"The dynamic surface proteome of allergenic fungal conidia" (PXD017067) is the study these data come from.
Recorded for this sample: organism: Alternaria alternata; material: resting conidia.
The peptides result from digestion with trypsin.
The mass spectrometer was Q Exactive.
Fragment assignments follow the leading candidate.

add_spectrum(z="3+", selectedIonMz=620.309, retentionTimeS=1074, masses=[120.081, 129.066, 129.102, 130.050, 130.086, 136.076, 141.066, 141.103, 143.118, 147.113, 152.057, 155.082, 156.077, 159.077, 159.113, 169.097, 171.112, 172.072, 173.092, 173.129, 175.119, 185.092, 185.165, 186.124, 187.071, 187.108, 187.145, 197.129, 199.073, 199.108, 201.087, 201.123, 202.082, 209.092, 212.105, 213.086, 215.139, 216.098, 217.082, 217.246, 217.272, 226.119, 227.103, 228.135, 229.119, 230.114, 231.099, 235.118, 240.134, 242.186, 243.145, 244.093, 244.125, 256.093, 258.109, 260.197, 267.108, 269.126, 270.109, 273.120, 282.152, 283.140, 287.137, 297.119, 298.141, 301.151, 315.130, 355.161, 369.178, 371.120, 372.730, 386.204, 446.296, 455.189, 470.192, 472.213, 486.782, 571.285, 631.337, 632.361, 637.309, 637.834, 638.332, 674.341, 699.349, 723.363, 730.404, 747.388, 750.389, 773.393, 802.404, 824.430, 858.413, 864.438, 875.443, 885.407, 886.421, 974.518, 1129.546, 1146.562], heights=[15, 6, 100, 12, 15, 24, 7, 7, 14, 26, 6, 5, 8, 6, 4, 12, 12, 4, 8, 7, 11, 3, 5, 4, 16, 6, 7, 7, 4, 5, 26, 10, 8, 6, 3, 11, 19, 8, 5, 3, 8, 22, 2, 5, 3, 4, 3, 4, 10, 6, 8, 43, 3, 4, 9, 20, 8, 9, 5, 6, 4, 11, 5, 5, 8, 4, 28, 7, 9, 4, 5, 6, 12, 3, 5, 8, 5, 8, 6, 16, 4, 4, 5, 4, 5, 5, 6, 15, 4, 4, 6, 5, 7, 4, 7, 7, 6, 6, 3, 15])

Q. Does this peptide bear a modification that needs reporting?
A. No, nothing to report.

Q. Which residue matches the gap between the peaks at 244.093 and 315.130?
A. Gap of 71.037 observed, consistent with residue mass 71.037 for alanine (A).

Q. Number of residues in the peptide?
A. Peptide length = 19 residues.

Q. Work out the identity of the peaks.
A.
y1: 147.113
y2: 260.197
y4: 446.296
y6: 632.361
y7: 747.388
y8: 875.443
y9: 974.518
y11: 1146.562
y12^2: 637.834
y14^2: 723.363
b3: 244.093
b4: 315.130
b10: 885.407
y1-18: 129.102
y1-17: 130.086
y2-18: 242.186
y4-17^2: 215.139
y8-17: 858.413
y11-17: 1129.546
b4-18: 297.119
a3: 216.098
a4: 287.137
int. AVG: 228.135
int. GEA: 258.109
int. KGD: 301.151
y12^2 isotope: 638.332

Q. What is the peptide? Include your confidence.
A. GGEAVGNKGDVQDGESVIK (99%)

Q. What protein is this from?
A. Peroxisomal hydratase-dehydrogenase-epimerase (AA0117_g11617, A0A4V1WQ64, Alternaria alternata), residues 360 to 378; number of other genes with the same peptide: 1.

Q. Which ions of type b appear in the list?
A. b3, b4 and b10.

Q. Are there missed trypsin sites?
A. n = 1; after K8.